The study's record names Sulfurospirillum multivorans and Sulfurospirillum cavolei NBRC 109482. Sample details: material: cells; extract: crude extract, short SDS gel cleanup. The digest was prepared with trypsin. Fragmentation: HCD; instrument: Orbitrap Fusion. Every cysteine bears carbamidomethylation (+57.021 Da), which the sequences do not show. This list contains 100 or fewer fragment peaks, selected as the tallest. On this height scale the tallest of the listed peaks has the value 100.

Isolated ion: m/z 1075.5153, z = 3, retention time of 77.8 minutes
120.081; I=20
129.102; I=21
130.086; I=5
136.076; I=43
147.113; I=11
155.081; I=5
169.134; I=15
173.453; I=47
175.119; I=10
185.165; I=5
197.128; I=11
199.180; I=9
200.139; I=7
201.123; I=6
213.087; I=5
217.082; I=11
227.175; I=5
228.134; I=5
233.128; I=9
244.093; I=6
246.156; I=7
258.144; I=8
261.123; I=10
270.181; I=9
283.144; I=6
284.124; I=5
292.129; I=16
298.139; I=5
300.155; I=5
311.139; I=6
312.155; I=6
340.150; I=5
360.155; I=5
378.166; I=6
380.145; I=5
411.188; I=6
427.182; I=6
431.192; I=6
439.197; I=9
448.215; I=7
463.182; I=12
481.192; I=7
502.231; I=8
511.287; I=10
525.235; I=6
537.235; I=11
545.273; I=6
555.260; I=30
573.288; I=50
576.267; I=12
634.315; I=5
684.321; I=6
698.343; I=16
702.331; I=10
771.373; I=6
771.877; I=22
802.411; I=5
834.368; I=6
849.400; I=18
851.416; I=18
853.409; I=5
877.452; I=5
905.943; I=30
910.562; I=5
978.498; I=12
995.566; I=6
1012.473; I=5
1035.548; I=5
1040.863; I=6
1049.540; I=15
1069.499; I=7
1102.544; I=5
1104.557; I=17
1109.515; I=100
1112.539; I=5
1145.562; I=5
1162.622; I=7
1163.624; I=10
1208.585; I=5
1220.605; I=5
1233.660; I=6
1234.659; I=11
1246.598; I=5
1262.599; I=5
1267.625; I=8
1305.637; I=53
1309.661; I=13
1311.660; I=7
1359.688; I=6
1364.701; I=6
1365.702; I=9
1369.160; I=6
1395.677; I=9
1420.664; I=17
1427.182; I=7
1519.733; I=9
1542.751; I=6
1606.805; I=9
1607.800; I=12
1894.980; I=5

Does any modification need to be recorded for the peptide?
Nope.

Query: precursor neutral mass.
Multiplying (m/z − 1.00728) by 3 gives a neutral mass of 3223.524 Da.

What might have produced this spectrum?
SEYTIKEPGVYQFYVDPVPYFEPAEEK - 0.99

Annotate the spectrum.
mz,ion
120.08,imm(F)
129.10,y1-H2O
130.09,y1-NH3
136.08,imm(Y)
147.11,y1
155.08,PG internal
169.13,PV-CO internal
197.13,PV internal
213.09,DP internal
217.08,b2
233.13,PY-CO internal
258.14,y2-H2O
261.12,PY internal
283.14,FY-CO internal
284.12,EPG internal
292.13,YQ internal
298.14,EPA internal
311.14,FY internal
312.16,VDP internal
378.17,YVD internal
380.15,b3
427.18,EPAE internal
439.20,YQF internal
463.18,b4-H2O
481.19,b4
525.24,FYVD internal
537.24,PYFE internal
545.27,PGVYQ internal
555.26,y9 2+
573.29,y5
576.27,b5-H2O
634.32,b11 2+
684.32,y6-H2O
698.34,b12 2+
702.33,y6
771.88,b13 2+
849.40,y7
851.42,b7
853.41,b14 2+
1104.56,b10
1109.52,y9
1208.59,y10
1267.63,b11
1305.64,y11
1395.68,b12
1420.66,y12
1519.73,y13
1542.75,b13